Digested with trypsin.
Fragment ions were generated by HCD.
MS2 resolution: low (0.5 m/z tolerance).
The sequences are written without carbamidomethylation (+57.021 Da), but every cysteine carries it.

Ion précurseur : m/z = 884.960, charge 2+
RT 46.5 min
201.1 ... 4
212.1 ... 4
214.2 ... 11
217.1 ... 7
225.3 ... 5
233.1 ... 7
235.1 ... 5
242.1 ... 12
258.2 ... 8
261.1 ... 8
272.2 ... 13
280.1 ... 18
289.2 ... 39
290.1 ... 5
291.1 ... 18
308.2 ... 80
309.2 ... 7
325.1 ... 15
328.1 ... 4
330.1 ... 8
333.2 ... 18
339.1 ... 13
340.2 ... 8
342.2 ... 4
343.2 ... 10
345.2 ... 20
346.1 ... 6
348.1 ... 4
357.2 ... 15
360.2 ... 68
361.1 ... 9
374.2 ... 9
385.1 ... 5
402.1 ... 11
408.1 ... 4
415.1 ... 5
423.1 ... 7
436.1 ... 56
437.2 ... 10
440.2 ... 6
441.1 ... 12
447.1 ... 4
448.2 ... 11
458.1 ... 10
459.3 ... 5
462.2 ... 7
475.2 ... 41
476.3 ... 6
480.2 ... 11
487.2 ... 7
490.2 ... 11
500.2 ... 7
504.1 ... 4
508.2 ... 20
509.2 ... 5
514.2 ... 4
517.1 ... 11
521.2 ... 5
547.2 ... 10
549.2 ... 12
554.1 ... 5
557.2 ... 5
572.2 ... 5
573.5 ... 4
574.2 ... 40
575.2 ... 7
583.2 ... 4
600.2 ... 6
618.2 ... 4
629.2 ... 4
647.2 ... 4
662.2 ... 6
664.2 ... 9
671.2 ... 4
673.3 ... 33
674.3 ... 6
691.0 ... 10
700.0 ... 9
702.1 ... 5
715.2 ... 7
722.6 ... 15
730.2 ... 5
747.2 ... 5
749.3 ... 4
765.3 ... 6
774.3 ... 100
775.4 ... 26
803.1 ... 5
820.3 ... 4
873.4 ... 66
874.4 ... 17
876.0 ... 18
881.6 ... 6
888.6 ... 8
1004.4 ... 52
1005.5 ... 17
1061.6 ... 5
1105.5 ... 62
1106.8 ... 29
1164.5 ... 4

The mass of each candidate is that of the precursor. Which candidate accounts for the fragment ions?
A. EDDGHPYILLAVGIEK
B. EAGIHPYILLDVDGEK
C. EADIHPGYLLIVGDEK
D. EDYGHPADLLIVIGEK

Pick B, EAGIHPYILLDVDGEK. b and y ions matched to peaks: 7 for A, 17 for B, 8 for C and 6 for D.

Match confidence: 0.99
Annotated peaks:
b2 201.1
y3 333.2
a4 343.2
y4 448.2
a5 480.2
b5-H2O 490.2
b5 508.2
b5 iso1 509.2
y5 547.2
y6 662.2
y12^2+ 700.0
p-H2O^2+ 876.0
b8 881.6
y8 888.6
y10 1164.5